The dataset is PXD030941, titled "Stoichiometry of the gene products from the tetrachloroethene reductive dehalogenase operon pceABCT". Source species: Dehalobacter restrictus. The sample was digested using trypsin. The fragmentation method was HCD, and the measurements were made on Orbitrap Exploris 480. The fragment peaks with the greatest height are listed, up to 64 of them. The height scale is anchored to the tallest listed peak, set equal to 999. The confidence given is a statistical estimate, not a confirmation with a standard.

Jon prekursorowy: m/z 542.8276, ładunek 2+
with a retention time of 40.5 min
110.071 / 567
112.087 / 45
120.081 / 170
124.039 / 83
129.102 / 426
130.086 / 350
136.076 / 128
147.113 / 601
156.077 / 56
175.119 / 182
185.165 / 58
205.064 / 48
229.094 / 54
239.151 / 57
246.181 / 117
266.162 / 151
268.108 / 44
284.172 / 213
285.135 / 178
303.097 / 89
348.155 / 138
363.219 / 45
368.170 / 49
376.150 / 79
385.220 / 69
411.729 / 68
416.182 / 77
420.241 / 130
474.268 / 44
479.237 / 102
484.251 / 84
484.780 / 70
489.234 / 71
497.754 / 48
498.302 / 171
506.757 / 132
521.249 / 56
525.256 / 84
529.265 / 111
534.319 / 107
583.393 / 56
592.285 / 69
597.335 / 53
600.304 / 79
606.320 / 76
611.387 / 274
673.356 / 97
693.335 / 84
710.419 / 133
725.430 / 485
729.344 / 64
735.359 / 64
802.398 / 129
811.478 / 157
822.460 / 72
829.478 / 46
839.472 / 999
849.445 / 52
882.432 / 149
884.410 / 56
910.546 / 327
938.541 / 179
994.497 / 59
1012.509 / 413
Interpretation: VREIINNVK
Probability correct: 99%
Modified residues: none | Chemical formula: C47H85N15O14 | Error: +0.6 ppm | Intensity explained: 51% | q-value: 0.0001 | From protein: Stage 0 sporulation protein A homolog (GQ588_07915, A0A857DGW4) | Protein positions: 35-43 | Taxon: Dehalobacter restrictus | Measured neutral mass: 1083.641 Da
Annotated peaks: 112.087 immonium R-NH3, 129.102 y1-H2O, 130.086 y1-NH3, 147.113 y1, 229.094 NN internal, 239.151 b2-NH3, 246.181 y2, 363.219 b6++, 385.220 b3, 411.729 b7-NH3++, 420.241 b7++, 474.268 y4, 484.780 y8-NH3++, 498.302 b4, 534.319 precursor-NH3++, 583.393 a5, 611.387 b5, 725.430 b6, 811.478 a7, 829.478 y7, 839.472 b7, 910.546 a8, 938.541 b8